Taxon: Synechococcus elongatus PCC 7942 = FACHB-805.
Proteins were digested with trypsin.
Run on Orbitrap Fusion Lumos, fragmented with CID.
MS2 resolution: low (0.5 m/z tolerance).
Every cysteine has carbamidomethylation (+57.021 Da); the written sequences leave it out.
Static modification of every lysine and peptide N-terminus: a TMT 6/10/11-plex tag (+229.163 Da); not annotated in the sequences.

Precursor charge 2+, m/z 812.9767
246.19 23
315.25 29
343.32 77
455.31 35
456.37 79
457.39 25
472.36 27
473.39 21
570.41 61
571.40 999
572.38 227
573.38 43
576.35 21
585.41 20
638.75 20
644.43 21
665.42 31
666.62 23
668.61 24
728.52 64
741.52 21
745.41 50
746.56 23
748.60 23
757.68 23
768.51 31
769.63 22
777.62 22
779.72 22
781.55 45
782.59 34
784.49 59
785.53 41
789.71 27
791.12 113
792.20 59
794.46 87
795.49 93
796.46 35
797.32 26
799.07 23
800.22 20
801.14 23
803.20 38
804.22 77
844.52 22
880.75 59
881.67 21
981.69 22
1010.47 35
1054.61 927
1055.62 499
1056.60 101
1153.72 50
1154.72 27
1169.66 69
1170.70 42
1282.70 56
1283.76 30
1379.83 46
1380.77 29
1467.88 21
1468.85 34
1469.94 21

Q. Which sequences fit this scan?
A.
1) LLDPIVTATPEAR	secure, 99%

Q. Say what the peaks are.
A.
ion	m/z
y2	246.19
a1	315.25
b1	343.32
y4-NH3	455.31
b2	456.37
b2 13C	457.39
y4	472.36
b3	571.40
b3 13C	572.38
y5	573.38
y11 2+	585.41
y6	644.43
y7	745.41
y7 13C	746.56
b5	781.55
y8	844.52
b6	880.75
b6 13C	881.67
b7	981.69
y10	1054.61
y10 13C	1055.62
b9	1153.72
b9 13C	1154.72
y11	1169.66
y11 13C	1170.70
y12	1282.70
y12 13C	1283.76
b11	1379.83
b11 13C	1380.77

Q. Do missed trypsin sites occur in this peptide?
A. There are none.